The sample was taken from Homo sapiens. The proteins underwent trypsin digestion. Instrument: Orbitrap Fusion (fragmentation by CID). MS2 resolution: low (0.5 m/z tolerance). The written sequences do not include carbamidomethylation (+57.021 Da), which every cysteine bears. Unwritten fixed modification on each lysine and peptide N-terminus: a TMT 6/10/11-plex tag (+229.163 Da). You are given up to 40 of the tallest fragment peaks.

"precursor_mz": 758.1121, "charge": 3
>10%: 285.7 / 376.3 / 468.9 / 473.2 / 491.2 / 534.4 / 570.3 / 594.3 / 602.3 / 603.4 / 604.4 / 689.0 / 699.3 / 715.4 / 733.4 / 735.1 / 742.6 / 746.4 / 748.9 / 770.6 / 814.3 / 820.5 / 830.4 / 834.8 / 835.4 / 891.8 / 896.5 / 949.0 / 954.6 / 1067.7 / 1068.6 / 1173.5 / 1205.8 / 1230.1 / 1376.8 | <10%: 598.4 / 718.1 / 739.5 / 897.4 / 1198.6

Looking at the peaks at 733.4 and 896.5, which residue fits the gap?
The residue matching the gap of 163.1 is tyrosine (Y), residue mass 163.1.

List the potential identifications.
* ELNLPTGIPIVYELDK - 99%

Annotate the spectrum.
b8 1067.7
y3 604.4
b14 2+ 891.8
y8 2+ 603.4
y2 491.2
y1 376.3
b8 isotope 1068.6
b8 2+ 534.4
y5 896.5
y8 1205.8
b4 699.3
y4 733.4
b12 2+ 770.6
b7 954.6
y4-H2O 715.4
b11 1376.8
y5 isotope 897.4

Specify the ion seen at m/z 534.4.
The peak at m/z 534.4 is assigned to b8 2+, which represents the first 8 residues (ELNLPTGI), charge 2+.

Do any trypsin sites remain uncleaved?
Zero.

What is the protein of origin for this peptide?
Probable phosphoglycerate mutase 4 (PGAM4, Q8N0Y7), residues 207 to 222 (other genes whose proteins hold it: 1).

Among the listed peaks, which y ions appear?
y1, y2, y3, y4, y5 and y8.